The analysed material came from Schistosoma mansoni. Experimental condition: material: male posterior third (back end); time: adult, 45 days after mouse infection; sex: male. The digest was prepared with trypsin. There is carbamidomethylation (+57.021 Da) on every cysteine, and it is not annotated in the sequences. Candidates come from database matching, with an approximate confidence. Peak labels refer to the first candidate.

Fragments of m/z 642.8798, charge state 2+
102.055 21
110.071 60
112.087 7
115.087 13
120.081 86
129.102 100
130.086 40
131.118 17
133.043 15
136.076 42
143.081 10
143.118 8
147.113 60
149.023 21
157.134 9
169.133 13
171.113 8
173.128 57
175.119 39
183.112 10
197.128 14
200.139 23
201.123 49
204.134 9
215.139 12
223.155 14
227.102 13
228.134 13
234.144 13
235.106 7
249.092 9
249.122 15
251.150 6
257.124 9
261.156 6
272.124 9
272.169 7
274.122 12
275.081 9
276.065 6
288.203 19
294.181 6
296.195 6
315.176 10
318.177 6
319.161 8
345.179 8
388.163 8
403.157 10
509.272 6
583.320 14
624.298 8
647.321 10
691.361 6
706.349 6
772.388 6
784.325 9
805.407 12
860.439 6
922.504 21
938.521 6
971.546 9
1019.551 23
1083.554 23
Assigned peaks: y1 at 147.11; y8 at 971.55; b2 at 201.12; b8 at 938.52; y1-H2O at 129.10; y1-NH3 at 130.09; b2-H2O at 183.11; b3-H2O at 296.20; a2 at 173.13; immonium E at 102.06; immonium R-NH3 at 112.09
Top hit: LSLLERPETVK (strong, 90%)
Elemental formula: C57H101N15O18; Share of listed intensity explained: 32%; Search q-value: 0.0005; Protein: Putative geranylgeranyl pyrophosphate synthase (G4VP93); Position in protein: 109-119; Species: Schistosoma mansoni; Precursor neutral mass: 1283.745 Da
Probably mixed in: ICNLCDFQSK (2+, m/z 642.79): y2 at 234.14; b2 at 274.12; b3 at 388.16; y4 at 509.27; y5 at 624.30; y6 at 784.33